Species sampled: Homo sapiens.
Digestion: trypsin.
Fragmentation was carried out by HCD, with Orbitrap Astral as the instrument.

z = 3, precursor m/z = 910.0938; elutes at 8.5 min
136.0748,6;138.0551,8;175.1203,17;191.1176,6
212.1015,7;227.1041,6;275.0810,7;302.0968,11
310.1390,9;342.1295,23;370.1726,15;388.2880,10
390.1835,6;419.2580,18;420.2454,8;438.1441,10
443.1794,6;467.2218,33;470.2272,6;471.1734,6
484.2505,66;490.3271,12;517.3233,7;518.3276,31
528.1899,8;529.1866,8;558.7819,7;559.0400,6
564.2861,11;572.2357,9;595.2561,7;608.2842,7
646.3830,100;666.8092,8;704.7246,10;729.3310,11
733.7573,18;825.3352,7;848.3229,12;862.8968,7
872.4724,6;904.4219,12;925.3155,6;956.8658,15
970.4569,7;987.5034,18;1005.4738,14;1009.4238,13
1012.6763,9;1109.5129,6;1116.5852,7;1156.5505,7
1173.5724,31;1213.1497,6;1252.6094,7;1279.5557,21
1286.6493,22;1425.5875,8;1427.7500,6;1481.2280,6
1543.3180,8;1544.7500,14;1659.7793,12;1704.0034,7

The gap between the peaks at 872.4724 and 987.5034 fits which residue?
The gap amounts to 115.0310; the matching residue is aspartate (D) at residue mass 115.0269.

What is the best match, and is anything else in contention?
[TMTpro]-NVQPEDEGIYNC[Carbamidomethyl]YIMNPPDR (prob. 0.99)

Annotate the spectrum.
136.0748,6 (Y immonium);138.0551,8 (?);175.1203,17 (y1);191.1176,6 (?)
212.1015,7 (internal-NP);227.1041,6 (internal-PE);275.0810,7 (internal-NC[Carbamidomethyl]);302.0968,11 (internal-DEG)
310.1390,9 (internal-PPD);342.1295,23 (internal-PED);370.1726,15 (y3-NH3);388.2880,10 (?)
390.1835,6 (?);419.2580,18 (b1);420.2454,8 (?);438.1441,10 (internal-YNC[Carbamidomethyl])
443.1794,6 (?);467.2218,33 (y4-NH3);470.2272,6 (?);471.1734,6 (internal-PEDE)
484.2505,66 (y4);490.3271,12 (a2);517.3233,7 (?);518.3276,31 (b2)
528.1899,8 (internal-PEDEG);529.1866,8 (?);558.7819,7 (?);559.0400,6 (?)
564.2861,11 (?);572.2357,9 (?);595.2561,7 (?);608.2842,7 (?)
646.3830,100 (b3);666.8092,8 (?);704.7246,10 (?);729.3310,11 (y6)
733.7573,18 (?);825.3352,7 (?);848.3229,12 (?);862.8968,7 (?)
872.4724,6 (b5);904.4219,12 (prec-NH3+++);925.3155,6 (?);956.8658,15 (?)
970.4569,7 (?);987.5034,18 (b6);1005.4738,14 (y8);1009.4238,13 (?)
1012.6763,9 (?);1109.5129,6 (?);1116.5852,7 (?);1156.5505,7 (b8-NH3)
1173.5724,31 (b8);1213.1497,6 (?);1252.6094,7 (?);1279.5557,21 (y10)
1286.6493,22 (b9);1425.5875,8 (y11-NH3);1427.7500,6 (?);1481.2280,6 (?)
1543.3180,8 (?);1544.7500,14 (?);1659.7793,12 (?);1704.0034,7 (?)